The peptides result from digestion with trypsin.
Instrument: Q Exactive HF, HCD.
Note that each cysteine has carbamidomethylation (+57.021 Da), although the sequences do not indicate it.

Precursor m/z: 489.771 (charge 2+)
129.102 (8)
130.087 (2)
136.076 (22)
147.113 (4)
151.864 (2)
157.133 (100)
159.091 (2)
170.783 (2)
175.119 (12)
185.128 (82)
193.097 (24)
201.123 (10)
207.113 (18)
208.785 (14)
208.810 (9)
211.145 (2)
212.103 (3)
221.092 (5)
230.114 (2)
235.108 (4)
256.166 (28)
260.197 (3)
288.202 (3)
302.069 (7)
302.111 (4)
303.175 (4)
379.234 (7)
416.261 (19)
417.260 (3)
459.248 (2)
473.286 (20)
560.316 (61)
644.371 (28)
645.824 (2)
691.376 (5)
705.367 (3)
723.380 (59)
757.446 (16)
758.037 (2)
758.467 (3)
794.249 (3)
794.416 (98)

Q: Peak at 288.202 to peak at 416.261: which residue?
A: Peak-to-peak difference 128.059; matches glutamine (Q), residue mass 128.059.

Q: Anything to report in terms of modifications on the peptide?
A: No reportable modification.

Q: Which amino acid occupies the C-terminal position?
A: Arginine [R].

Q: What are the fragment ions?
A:
mz,ion
175.119,y1 +R
288.202,y2 +L
416.261,y3 +Q
473.286,y4 +G
560.316,y5 +S
723.380,y6 +Y
794.416,y7 +A
185.128,b2 +AL
256.166,b3 +A
705.367,y6-H2O
157.133,a2
207.113,int(AY-CO)
235.108,int(AY)
136.076,Y immonium

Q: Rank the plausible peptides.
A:
1. ALAYSGQLR: confident

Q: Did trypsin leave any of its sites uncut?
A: No site was missed.

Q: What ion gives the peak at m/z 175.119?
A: m/z 175.119 is identified as y1, representing the last residue (R), charge 1+.